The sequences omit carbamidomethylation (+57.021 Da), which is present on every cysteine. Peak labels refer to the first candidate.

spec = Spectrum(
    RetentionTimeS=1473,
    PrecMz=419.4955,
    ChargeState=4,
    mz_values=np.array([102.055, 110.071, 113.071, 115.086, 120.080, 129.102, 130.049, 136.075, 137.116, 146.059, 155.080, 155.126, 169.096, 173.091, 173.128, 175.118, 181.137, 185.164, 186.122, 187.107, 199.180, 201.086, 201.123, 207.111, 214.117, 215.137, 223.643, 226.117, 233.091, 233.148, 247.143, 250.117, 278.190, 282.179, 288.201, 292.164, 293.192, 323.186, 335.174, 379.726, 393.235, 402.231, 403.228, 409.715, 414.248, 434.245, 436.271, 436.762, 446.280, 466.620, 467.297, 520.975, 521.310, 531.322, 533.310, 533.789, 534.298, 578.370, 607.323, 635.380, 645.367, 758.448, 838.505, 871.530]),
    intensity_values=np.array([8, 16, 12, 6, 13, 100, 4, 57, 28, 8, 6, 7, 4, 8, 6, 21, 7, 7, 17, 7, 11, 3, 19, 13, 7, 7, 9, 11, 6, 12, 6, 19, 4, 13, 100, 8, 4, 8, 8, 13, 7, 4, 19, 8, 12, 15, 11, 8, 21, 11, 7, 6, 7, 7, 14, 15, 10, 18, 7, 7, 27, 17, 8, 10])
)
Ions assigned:
- y2, 288.201
- imm. Y, 136.075
- y5, 645.367
- y1, 175.118
- y3, 403.228
- a2, 250.117
- y6, 758.448
- y6²⁺, 379.726
- y7²⁺, 436.271
- y12³⁺, 466.620
- y7, 871.530
- y5²⁺, 323.186
- y13³⁺ 13C, 521.310
- y4, 531.322
- y11²⁺, 635.380
- y13³⁺, 520.975
Putative peptide: NYKGKNVLINKDIR
ID confidence: 0.99
PTMs: none
Elemental formula: C74H127N23O21
Error: -2.9 ppm
Intensity explained: 38%
Bond coverage: 10 of 13
Protein's organism: Homo sapiens
Neutral mass: 1673.953 Da
Order taken from the database: G4-V7

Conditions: The biological source of the sample is Homo sapiens. The sample: material: cell lysate; method: SILAC, Q Exactive; silac pair: MCF-10A vs MCF-7. Fragmentation was carried out by HCD.